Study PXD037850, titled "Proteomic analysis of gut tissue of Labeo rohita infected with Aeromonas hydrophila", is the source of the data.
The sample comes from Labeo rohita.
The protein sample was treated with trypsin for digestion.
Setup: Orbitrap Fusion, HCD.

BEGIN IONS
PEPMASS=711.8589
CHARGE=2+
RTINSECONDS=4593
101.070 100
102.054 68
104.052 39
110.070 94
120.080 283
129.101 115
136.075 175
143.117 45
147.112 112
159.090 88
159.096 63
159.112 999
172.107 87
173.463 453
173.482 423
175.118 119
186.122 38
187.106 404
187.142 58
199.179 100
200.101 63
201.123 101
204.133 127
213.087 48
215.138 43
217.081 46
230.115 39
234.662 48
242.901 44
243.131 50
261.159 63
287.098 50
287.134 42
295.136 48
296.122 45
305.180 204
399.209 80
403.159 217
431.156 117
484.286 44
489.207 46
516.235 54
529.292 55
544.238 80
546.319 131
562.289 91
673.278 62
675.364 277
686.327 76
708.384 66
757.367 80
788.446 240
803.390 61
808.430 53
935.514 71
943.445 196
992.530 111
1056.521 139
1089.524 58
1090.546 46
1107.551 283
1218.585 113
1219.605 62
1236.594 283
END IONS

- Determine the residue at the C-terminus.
  Lysine, i.e. K.

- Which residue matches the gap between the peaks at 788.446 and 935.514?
  A difference of 147.068 is observed; it matches phenylalanine (F), residue mass 147.068.

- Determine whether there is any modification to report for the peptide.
  Modified: yes (deamidation on N4).

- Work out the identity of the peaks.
  101.070 -> imm(Q) | 102.054 -> imm(E) | 120.080 -> imm(F) | 129.101 -> y1-H2O | 147.112 -> y1 | 159.112 -> a2 | 186.122 -> y2-H2O | 187.106 -> b2 | 187.142 -> int. IT-CO | 204.133 -> y2 | 215.138 -> int. IT | 243.131 -> int. LE | 261.159 -> int. FL | 305.180 -> y3 | 529.292 -> y5-NH3 | 546.319 -> y5 | 675.364 -> y6 | 788.446 -> y7 | 935.514 -> y8 | 992.530 -> y9 | 1090.546 -> y10-NH3 | 1107.551 -> y10 | 1218.585 -> y11-H2O | 1236.594 -> y11

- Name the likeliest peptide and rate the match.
  1) SVEN[+0.9840]GFLEQITGK	0.99

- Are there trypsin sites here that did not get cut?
  No site was missed.

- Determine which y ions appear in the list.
  y1, y2, y3, y5, y6, y7, y8, y9, y10 and y11.